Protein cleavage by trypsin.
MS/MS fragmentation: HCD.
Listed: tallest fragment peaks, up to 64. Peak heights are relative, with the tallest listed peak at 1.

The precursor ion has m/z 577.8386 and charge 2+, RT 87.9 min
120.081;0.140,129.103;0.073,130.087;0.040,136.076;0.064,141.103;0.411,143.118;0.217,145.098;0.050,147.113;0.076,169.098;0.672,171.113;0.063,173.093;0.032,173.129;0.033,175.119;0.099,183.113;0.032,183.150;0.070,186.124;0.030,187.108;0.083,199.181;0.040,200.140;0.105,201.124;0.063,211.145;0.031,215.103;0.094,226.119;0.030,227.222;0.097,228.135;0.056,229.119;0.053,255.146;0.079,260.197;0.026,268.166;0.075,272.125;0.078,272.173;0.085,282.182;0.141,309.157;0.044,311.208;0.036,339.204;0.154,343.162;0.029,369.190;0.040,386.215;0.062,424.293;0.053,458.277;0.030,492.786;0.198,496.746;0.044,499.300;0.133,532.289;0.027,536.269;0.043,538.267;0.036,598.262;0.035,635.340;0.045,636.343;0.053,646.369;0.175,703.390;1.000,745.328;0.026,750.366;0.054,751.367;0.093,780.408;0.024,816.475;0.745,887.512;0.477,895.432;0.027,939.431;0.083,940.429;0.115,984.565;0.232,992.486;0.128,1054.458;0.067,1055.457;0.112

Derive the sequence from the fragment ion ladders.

The precursor ion at m/z 577.8386 carries charge 2+, so its neutral mass is 1153.663 Da.

The y ladder begins at 19.018 (water plus a proton) and is read from the C-terminus:
y1 175.119: +156.101 = R
y2 272.173: +97.054 = P
y3 386.215: +114.042 = N
y4 499.300: +113.085 = L/I
y5 646.369: +147.069 = F
y6 703.390: +57.021 = G
y7 816.475: +113.085 = L/I
y8 887.512: +71.037 = A
y9 984.565: +97.053 = P
Step from the final y ion to the whole peptide (MH+): 170.10 = a gap that may be A + V, or G + L/I (this step gives no order)

Here is the b series, read from the N-terminus and starting from a proton (1.007):
b2 171.113: +170.106 = a gap that may be A + V, or G + L/I (this step gives no order)
b3 268.166: +97.053 = P
b4 339.204: +71.038 = A

These singly charged ions give only part of the sequence: (170.106 Da)PALGFLNPR. Any L could be I.

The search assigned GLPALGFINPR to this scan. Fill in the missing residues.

170.106: GL, 170.106 by calculation
Peptide mass: 1153.661 Da (calculated).

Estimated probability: 0.99
Identified fragments:
Imm-F: 120.081
PA-CO internal: 141.103
a2: 143.118
PA internal: 169.098
b2: 171.113
y1: 175.119
LP-CO internal: 183.150
IN-CO internal: 200.140
LP internal: 211.145
IN internal: 228.135
y2-NH3: 255.146
b3: 268.166
y2: 272.173
LPA internal: 282.182
a4: 311.208
b4: 339.204
y3-NH3: 369.190
y3: 386.215
y9 2+: 492.786
y4: 499.300
y5: 646.369
y6: 703.390
y7: 816.475
y8: 887.512
y9: 984.565
Likely also present: ATNIDILPDTFHFTK, charge 3, m/z 578.30; its peaks: y1 147.113, b2 173.093, y4 532.289, y6 780.408, y7 895.432, y8 992.486